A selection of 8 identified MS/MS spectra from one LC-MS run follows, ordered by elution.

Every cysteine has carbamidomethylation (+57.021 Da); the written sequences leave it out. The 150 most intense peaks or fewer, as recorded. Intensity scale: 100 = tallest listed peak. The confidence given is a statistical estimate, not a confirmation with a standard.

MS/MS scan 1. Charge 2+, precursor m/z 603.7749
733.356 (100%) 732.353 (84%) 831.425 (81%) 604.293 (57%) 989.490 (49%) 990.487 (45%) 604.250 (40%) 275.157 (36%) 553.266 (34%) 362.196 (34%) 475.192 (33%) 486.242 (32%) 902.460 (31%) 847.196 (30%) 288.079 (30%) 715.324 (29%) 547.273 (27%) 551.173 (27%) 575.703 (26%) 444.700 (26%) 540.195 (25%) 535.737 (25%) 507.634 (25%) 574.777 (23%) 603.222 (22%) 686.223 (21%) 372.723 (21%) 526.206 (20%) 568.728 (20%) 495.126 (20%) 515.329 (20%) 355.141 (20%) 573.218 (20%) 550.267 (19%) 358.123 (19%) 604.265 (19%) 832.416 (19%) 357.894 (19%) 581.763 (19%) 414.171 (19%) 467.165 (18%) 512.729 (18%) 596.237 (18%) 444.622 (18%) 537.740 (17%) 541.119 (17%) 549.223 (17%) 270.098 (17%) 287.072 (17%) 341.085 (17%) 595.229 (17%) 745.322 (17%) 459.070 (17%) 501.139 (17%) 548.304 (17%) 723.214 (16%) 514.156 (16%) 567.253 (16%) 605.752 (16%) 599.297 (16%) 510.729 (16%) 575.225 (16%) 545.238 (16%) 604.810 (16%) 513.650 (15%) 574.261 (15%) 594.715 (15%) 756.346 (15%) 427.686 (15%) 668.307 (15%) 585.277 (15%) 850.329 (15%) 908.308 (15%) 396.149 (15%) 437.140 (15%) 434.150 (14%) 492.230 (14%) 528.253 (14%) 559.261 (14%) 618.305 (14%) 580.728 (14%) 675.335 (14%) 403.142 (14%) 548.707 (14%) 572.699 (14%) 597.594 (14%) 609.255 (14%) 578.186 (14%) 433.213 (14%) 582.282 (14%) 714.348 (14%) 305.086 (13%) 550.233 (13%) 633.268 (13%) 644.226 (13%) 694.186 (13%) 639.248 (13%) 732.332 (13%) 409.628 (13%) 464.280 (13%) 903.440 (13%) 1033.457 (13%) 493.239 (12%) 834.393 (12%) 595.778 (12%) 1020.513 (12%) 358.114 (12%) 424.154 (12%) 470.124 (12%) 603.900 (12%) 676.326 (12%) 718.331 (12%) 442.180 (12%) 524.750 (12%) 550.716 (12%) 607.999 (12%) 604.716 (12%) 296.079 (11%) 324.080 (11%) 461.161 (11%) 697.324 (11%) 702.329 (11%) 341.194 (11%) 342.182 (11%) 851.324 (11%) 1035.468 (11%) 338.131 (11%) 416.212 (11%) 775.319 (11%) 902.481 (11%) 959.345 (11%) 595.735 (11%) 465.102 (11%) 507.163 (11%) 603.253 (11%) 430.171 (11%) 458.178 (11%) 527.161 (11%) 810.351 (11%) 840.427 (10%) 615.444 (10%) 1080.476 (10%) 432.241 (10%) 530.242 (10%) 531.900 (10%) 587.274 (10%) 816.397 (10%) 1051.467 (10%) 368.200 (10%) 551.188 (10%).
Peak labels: 362.196 = y3 +SQK, 675.335 = y6 +AQN, 732.353 = y7 +G, 831.425 = y8 +V, 416.212 = y8^2+, 902.460 = y9 +A, 989.490 = y10 +S, 305.086 = b3 +GCS, 475.192 = b5 +AV, 587.274 = y5-17, 714.348 = y7-18, 715.324 = y7-17, 486.242 = y10-18^2+, 358.114 = b4-18, 990.487 = y10 isotope
Match: GCSAVGAQNSQK
Conf.: 0.99
Runners-up: nothing close
PTMs: only the fixed ones
Backbone bonds with an ion: 6 of 11

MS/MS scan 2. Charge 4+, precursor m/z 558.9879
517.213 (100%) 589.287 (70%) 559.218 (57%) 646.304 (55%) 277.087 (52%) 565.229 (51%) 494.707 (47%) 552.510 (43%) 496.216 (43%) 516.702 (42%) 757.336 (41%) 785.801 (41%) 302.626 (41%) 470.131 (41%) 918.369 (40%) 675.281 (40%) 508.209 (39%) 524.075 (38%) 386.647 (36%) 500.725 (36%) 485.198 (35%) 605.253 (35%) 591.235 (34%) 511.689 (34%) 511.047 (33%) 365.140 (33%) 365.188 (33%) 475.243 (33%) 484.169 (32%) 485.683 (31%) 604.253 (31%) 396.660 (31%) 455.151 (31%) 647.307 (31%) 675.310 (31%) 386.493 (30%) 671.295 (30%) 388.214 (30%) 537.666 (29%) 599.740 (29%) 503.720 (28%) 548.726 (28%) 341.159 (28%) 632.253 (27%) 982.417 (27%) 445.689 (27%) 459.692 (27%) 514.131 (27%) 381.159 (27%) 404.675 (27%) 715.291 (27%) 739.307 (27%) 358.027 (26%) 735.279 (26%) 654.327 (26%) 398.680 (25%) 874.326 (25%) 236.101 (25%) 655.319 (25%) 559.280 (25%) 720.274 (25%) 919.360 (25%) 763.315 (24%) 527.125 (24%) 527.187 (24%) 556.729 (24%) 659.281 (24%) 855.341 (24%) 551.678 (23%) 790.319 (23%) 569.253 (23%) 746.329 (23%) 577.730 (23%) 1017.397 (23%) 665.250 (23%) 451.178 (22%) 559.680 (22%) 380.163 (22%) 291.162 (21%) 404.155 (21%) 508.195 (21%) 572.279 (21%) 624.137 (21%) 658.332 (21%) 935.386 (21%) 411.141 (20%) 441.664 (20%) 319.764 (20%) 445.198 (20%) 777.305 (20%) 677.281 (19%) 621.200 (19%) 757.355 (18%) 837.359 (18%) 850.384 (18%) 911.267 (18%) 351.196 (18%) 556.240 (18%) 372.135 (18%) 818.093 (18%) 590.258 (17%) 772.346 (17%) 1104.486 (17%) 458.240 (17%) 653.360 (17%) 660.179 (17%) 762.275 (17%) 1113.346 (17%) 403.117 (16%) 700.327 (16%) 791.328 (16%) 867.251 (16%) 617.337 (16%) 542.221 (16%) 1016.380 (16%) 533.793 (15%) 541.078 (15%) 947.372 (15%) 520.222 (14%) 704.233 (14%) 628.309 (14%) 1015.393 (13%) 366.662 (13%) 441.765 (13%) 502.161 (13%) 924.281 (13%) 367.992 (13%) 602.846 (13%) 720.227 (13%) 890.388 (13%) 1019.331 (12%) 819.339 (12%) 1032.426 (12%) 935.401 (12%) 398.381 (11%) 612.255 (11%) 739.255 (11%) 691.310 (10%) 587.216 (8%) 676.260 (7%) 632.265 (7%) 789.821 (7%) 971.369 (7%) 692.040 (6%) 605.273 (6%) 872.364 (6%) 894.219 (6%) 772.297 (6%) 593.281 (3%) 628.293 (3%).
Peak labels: 291.162 = y3 +SGK, 388.214 = y4 +P, 475.243 = y5 +S, 589.287 = y6 +N, 646.304 = y7 +G, 445.198 = y9^2+ +DQ, 1104.486 = y11 +SQ, 632.253 = b6, 790.319 = b8 +GT, 918.369 = b9 +Q, 459.692 = b9^2+, 1032.426 = b10 +N, 516.702 = b10^2+, 565.229 = b11^2+ +P, 1015.393 = b20^2+, 677.281 = b20^3+, 628.293 = y7-18, 757.355 = y8-17, 872.364 = y9-17, 500.725 = y10-17^2+, 772.297 = b8-18, 451.178 = b9-17^2+, 508.209 = b10-17^2+, 556.240 = b11-18^2+, 556.729 = b11-17^2+, 599.740 = b12-18^2+, 785.801 = b15-17^2+, 604.253 = a6, 647.307 = y7 isotope, 791.328 = b8 isotope
Match: GGQDHHGTQNPSQDQGNSPSGK
Conf.: 0.99
Runners-up: nothing close
PTMs: none
Backbone bonds with an ion: 12 of 21

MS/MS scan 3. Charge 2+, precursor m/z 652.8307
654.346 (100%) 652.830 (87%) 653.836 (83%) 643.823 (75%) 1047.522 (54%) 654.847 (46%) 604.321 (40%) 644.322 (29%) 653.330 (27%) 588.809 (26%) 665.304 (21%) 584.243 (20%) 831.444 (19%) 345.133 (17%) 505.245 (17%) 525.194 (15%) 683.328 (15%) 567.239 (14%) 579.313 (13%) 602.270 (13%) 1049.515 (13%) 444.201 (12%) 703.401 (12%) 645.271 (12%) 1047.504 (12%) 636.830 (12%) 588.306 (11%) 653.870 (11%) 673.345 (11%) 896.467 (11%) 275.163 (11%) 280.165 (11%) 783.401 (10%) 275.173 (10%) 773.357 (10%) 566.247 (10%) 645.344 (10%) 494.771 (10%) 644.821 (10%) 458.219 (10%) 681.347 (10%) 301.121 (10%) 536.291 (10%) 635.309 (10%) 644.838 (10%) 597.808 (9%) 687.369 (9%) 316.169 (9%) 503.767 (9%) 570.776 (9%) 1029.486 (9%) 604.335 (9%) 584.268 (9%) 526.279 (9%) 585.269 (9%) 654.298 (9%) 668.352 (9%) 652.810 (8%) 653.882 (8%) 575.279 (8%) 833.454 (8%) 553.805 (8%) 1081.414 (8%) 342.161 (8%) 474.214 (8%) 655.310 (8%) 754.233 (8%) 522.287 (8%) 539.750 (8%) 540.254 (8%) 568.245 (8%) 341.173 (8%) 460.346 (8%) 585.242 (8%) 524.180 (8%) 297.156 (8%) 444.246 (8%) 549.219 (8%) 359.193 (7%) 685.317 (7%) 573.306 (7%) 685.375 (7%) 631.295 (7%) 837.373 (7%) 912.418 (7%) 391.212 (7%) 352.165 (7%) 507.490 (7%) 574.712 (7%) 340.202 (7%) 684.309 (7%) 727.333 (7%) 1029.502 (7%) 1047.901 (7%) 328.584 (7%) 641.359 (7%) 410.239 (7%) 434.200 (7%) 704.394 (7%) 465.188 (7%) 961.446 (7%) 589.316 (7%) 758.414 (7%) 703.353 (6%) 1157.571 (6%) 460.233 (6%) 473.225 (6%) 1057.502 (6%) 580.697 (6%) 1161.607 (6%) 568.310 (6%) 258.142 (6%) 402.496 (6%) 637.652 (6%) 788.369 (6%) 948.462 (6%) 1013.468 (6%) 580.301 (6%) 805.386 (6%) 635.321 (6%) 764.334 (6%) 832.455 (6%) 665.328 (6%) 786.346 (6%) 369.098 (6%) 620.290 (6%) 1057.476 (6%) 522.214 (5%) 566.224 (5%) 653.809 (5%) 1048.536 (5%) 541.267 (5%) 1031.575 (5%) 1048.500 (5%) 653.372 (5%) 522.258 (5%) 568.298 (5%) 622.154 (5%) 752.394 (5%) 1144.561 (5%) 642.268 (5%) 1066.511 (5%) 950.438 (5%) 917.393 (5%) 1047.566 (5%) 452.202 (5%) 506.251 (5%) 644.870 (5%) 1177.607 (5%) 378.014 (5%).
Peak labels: 275.173 = y2 +QK, 604.335 = y5 +VET, 703.401 = y6 +V, 831.444 = y7 +Q, 1047.522 = y9 +TD, 588.306 = y10^2+ +K, 258.142 = b2 +EK, 359.193 = b3 +T, 474.214 = b4 +D, 602.270 = b5 +Q, 685.375 = y6-18, 1029.502 = y9-18, 579.313 = y10-18^2+, 341.173 = b3-18, 342.161 = b3-17, 584.268 = b5-18, 683.328 = b6-18, 684.309 = b6-17, 783.401 = b7-17, 912.418 = b8-17, 1013.468 = b9-17, 570.776 = b10-18^2+, 643.823 = prec-18^2+, 652.830 = prec^2+, 458.219 = int VETQ, 644.322 = prec-18^2+ isotope, 644.821 = prec-18^2+ 2nd isotope, 653.330 = prec^2+ isotope, 832.455 = y7 isotope
Match: EKTDQVVETQK
Conf.: 0.99
Runners-up: nothing close
PTMs: none
Backbone bonds with an ion: 7 of 10

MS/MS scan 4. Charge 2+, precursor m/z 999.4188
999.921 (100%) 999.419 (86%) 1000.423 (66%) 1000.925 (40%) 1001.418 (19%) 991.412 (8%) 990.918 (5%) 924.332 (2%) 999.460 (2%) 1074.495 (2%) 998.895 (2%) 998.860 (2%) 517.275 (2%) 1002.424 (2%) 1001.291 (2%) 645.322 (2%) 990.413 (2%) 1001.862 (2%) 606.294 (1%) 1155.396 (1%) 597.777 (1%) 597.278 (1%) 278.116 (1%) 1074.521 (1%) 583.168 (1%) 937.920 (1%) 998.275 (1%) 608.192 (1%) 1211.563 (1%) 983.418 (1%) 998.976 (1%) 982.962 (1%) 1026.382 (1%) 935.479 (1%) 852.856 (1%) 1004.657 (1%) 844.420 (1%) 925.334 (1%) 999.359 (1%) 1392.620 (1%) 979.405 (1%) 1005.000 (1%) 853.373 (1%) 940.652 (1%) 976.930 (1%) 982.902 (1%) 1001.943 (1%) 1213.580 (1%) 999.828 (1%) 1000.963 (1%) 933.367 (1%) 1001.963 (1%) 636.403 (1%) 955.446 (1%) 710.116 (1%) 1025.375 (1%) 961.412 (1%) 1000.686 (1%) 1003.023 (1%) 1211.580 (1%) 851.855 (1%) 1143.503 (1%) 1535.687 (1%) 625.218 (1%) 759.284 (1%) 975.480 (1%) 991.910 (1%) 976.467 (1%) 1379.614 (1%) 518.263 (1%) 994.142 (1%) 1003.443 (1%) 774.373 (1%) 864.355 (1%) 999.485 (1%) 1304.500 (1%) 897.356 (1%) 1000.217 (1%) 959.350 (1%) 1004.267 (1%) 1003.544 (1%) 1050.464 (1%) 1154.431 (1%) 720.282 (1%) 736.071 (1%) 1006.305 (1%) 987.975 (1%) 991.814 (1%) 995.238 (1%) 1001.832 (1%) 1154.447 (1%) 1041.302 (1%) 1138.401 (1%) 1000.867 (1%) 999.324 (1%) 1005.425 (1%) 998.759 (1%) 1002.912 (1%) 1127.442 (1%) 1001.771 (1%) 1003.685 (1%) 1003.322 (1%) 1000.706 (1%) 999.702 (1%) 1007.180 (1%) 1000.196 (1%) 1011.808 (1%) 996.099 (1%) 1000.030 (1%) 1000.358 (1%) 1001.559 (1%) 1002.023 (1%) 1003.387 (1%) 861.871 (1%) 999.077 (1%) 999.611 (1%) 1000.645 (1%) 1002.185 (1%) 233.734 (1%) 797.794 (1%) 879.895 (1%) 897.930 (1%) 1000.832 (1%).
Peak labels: 517.275 = y5, 645.322 = y6 +Q, 844.420 = y8 +AQ, 1074.521 = y10 +TE, 1211.580 = y11 +H, 606.294 = y11^2+, 278.116 = b2 +YN, 924.332 = b6, 1025.375 = b7 +T, 1154.431 = b8 +E, 955.446 = y9-18, 597.278 = y11-18^2+, 597.777 = y11-17^2+, 990.413 = prec-18^2+, 990.918 = prec-17^2+, 925.334 = b6 isotope, 991.412 = prec-17^2+ isotope, 991.910 = prec-17^2+ 2nd isotope
Match: YNWCYHTEAQQGLDGR
Conf.: 0.90
Runners-up: nothing close
PTMs: only the fixed ones
Backbone bonds with an ion: 7 of 15

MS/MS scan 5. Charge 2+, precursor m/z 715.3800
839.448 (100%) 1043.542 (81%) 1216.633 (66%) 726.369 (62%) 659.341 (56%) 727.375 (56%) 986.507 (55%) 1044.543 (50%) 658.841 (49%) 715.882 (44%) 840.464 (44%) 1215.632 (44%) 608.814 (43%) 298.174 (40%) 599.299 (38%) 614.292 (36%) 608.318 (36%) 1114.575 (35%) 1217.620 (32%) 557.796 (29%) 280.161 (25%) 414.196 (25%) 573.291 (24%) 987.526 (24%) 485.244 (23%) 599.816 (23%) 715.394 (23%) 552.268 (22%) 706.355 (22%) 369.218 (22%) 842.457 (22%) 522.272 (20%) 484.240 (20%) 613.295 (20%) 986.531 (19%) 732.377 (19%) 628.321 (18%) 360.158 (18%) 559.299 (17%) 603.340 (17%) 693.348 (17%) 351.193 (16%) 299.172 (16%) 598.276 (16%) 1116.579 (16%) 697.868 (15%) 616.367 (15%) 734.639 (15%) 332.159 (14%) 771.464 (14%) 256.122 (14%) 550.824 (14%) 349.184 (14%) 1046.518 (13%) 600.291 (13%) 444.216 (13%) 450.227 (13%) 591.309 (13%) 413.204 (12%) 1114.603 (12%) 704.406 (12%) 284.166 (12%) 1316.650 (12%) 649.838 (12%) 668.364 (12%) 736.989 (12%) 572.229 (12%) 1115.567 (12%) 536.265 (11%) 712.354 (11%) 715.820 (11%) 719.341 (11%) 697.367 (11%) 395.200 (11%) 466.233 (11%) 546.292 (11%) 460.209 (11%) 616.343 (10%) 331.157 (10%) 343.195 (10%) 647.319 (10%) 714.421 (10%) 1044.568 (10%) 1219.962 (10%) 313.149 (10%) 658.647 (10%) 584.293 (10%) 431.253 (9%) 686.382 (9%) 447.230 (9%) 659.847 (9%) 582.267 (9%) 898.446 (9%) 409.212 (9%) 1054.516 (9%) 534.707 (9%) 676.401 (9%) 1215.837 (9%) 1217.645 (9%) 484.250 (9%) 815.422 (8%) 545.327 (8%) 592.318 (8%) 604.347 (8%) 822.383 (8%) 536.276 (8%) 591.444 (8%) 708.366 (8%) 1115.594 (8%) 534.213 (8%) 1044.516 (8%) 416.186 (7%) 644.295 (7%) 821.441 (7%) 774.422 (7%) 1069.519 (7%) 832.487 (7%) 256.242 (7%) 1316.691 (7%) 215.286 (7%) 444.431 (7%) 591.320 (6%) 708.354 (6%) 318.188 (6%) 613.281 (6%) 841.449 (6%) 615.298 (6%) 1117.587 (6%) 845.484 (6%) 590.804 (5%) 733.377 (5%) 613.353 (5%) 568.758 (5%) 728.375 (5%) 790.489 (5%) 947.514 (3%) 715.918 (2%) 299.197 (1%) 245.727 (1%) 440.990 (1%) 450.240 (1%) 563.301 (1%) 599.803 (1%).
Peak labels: 284.166 = y2 +HK, 484.250 = y4 +AE, 613.295 = y5 +E, 726.369 = y6 +I, 839.448 = y7 +I, 986.531 = y8 +F, 1043.542 = y9 +G, 522.272 = y9^2+, 1114.603 = y10 +A, 557.796 = y10^2+, 1215.632 = y11 +T, 608.318 = y11^2+, 1316.691 = y12 +T, 658.841 = y12^2+, 591.309 = b6, 704.406 = b7 +I, 395.200 = y3-18, 466.233 = y4-18, 708.366 = y6-18, 821.441 = y7-18, 485.244 = y8-17^2+, 599.816 = y11-17^2+, 649.838 = y12-18^2+, 298.174 = b3-18, 369.218 = b4-18, 573.291 = b6-18, 686.382 = b7-18, 676.401 = a7, 331.157 = int TTAG, 592.318 = b6 isotope, 608.814 = y11^2+ isotope, 659.341 = y12^2+ isotope, 659.847 = y12^2+ 2nd isotope, 727.375 = y6 isotope, 728.375 = y6 2nd isotope, 987.526 = y8 isotope, 1044.543 = y9 isotope
Match: ITTAGFIIEAEHK
Conf.: 0.99
Runners-up: nothing close
PTMs: none
Backbone bonds with an ion: 10 of 12

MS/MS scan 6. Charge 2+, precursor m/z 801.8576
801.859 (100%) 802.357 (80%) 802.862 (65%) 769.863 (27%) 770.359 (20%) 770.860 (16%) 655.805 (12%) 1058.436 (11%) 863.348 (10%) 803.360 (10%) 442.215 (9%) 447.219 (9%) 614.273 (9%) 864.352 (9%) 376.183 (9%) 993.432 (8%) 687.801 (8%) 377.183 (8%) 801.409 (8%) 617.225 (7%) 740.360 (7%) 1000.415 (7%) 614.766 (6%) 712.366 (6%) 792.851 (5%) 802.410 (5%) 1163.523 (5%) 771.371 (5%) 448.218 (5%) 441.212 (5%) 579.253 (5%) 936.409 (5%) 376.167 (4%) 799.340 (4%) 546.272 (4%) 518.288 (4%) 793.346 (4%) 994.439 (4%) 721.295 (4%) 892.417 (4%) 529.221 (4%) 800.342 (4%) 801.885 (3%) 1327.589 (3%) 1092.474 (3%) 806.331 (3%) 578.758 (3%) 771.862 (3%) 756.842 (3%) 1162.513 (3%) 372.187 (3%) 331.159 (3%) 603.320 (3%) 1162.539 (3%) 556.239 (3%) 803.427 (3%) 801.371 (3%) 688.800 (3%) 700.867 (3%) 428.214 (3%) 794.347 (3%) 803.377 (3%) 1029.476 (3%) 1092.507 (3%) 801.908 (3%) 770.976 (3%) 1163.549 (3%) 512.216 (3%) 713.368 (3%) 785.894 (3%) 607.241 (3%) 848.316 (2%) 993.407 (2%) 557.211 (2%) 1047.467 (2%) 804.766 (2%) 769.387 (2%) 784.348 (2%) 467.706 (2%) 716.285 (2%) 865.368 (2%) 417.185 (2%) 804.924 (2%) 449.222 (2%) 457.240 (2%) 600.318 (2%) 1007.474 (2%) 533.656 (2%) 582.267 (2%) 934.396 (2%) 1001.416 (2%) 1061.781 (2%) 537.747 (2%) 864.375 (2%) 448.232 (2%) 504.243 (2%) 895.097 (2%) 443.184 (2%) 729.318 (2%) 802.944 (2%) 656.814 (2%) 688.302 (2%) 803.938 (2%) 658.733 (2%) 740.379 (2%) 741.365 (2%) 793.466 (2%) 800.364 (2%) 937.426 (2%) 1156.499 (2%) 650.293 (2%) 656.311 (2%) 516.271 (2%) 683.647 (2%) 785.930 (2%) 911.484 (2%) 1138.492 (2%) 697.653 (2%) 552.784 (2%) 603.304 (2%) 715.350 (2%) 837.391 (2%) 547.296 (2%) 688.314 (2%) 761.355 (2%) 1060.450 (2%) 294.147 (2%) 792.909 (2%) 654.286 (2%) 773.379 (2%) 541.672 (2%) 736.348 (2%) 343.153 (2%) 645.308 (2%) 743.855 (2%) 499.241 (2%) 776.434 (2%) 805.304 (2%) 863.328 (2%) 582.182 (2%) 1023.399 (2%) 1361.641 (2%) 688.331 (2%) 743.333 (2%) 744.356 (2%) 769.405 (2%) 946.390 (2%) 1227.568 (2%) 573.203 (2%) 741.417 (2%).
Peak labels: 294.147 = y2 +M(+15.99)K, 441.212 = y3 +F, 556.239 = y4 +D, 806.331 = y6 +SY, 863.348 = y7 +G, 1000.415 = y8 +H, 529.221 = y9^2+ +G, 1156.499 = y10 +V, 578.758 = y10^2+, 614.273 = y11^2+ +A, 687.801 = y12^2+ +F, 376.183 = b3 +DLF, 447.219 = b4 +A, 603.320 = b6 +VG, 740.379 = b7 +H, 1047.467 = b10 +GSY, 1162.513 = b11 +D, 936.409 = y8-64, 993.432 = y9-64, 1092.507 = y10-64, 1138.492 = y10-18, 655.805 = y12-64^2+, 1029.476 = b10-18, 769.863 = prec-64^2+, 792.851 = prec-18^2+, 801.859 = prec^2+, 656.311 = y12-64^2+ isotope, 656.814 = y12-64^2+ 2nd isotope, 688.302 = y12^2+ isotope, 688.800 = y12^2+ 2nd isotope, 770.359 = prec-64^2+ isotope, 770.860 = prec-64^2+ 2nd isotope, 793.346 = prec-18^2+ isotope, 802.357 = prec^2+ isotope, 802.862 = prec^2+ 2nd isotope, 803.360 = prec^2+ 3rd isotope, 864.352 = y7 isotope, 994.439 = y9-64 isotope, 1001.416 = y8 isotope
Match: DLFAVGHGSYDFM(+15.99)K
Conf.: 0.99
Runners-up: nothing close
PTMs: oxidation on M13
Backbone bonds with an ion: 10 of 13

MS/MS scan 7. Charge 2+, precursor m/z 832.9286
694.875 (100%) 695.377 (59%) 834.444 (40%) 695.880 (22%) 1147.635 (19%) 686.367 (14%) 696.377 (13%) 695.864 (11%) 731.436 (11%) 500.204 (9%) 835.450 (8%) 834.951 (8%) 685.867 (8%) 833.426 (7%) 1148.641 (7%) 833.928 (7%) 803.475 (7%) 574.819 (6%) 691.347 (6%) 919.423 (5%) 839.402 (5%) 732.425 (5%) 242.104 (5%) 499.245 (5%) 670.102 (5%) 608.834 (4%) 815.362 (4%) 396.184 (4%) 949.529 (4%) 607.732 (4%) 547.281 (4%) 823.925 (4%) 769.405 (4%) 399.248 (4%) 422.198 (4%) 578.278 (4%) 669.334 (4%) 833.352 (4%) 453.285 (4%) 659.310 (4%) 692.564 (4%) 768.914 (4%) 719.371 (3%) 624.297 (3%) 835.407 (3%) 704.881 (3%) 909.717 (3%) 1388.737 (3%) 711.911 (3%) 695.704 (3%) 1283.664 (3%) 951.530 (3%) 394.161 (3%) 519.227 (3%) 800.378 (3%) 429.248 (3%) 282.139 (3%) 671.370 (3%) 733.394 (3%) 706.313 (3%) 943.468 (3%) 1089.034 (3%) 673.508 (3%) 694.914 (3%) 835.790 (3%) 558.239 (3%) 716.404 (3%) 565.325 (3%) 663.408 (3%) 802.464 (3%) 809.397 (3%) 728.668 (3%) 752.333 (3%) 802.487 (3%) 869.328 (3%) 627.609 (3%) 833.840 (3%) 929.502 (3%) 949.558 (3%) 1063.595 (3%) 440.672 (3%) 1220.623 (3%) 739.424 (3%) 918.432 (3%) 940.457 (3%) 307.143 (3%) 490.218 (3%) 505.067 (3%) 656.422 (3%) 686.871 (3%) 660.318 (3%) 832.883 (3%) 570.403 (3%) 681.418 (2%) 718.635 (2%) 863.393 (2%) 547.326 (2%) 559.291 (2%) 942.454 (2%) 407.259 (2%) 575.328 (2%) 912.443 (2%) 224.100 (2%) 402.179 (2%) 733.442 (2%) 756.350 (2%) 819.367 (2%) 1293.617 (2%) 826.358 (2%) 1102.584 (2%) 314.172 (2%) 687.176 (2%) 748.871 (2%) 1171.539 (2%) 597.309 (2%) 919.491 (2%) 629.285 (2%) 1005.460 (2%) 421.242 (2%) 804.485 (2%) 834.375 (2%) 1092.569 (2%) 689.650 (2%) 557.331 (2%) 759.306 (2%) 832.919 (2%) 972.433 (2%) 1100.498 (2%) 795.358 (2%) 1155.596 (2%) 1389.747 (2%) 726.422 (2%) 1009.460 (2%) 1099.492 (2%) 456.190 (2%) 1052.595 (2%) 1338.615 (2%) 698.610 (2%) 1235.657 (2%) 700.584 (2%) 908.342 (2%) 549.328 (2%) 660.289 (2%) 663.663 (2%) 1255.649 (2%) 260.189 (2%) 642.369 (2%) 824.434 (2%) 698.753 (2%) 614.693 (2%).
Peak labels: 547.326 = y5, 731.436 = y7 +AL, 802.487 = y8 +A, 949.558 = y9 +F, 1147.635 = y11 +PT, 1388.737 = y14 +PGS, 694.875 = y14^2+, 863.393 = b8, 1005.460 = b10 +AA, 429.248 = y4-17, 565.325 = y11-18^2+, 608.834 = y12-18^2+, 685.867 = y14-18^2+, 686.367 = y14-17^2+, 500.204 = b5-18, 823.925 = prec-18^2+, 686.871 = y14-17^2+ isotope, 695.377 = y14^2+ isotope, 695.880 = y14^2+ 2nd isotope, 696.377 = y14^2+ 3rd isotope, 824.434 = prec-18^2+ isotope, 1148.641 = y11 isotope, 1389.747 = y14 isotope
Match: EFPGSPTFAALTSIAR
Conf.: 0.90
Runners-up: nothing close
PTMs: none
Backbone bonds with an ion: 7 of 15

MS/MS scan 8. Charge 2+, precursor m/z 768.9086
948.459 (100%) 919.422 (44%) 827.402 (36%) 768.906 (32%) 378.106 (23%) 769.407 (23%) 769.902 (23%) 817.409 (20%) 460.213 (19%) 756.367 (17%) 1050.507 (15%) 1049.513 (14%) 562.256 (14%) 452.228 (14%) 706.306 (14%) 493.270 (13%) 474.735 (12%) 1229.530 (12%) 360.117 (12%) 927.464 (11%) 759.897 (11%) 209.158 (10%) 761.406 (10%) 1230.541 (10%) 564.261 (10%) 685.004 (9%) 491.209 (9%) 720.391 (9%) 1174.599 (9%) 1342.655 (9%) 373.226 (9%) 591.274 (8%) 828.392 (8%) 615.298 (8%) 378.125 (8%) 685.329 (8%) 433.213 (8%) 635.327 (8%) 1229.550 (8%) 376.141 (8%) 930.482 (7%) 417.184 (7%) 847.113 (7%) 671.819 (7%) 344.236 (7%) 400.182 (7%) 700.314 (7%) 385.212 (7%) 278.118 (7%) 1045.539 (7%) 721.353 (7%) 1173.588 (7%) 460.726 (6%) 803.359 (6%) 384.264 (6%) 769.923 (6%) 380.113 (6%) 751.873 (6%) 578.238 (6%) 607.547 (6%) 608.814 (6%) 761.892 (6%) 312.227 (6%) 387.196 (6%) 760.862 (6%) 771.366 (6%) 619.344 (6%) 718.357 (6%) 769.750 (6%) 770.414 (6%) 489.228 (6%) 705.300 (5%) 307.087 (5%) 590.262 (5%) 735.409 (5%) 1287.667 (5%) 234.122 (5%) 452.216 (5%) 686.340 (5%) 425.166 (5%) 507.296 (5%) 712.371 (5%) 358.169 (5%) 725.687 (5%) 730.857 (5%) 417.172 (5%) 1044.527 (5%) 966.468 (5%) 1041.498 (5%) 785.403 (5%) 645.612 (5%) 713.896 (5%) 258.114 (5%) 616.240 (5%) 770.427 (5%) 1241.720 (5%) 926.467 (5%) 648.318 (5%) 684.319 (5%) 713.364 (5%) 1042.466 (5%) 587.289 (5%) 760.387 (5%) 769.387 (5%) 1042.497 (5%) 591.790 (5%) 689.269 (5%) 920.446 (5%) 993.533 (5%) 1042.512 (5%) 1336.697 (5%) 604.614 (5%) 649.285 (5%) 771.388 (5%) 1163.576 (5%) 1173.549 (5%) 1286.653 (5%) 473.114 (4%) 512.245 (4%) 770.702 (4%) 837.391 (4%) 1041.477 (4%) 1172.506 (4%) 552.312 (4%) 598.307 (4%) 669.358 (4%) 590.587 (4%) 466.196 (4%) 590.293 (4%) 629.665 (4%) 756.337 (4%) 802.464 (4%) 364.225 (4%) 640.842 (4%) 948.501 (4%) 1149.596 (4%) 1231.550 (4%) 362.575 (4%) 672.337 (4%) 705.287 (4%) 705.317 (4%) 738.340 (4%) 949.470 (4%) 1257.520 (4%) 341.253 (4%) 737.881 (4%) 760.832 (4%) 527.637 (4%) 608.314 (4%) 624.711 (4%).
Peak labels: 718.357 = y5, 817.409 = y6 +V, 930.482 = y7 +I, 1044.527 = y8 +N, 1173.588 = y9 +E, 587.289 = y9^2+, 1286.653 = y10 +L, 712.371 = y11^2+ +H, 364.225 = b3 +LHL, 493.270 = b4 +E, 720.391 = b6 +NI, 948.501 = b8 +VE, 635.327 = y10-17^2+, 590.293 = b5-17, 1045.539 = b9-18, 759.897 = prec-18^2+, 760.387 = prec-17^2+, 768.906 = prec^2+, 769.407 = prec^2+ isotope, 769.902 = prec^2+ 2nd isotope, 1174.599 = y9 isotope, 1287.667 = y10 isotope
Match: LHLENIVEDLWR
Conf.: 0.90
Runners-up: nothing close
PTMs: none
Backbone bonds with an ion: 8 of 11

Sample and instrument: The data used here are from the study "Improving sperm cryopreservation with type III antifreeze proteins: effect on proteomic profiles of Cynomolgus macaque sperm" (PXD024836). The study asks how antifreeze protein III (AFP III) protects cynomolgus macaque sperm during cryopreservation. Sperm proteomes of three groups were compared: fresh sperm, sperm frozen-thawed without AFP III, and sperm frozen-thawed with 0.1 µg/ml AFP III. Experimental condition: organism: Macaca fascicularis; material: sperm. The proteins had been digested by trypsin. Analysis was carried out on timsTOF Pro.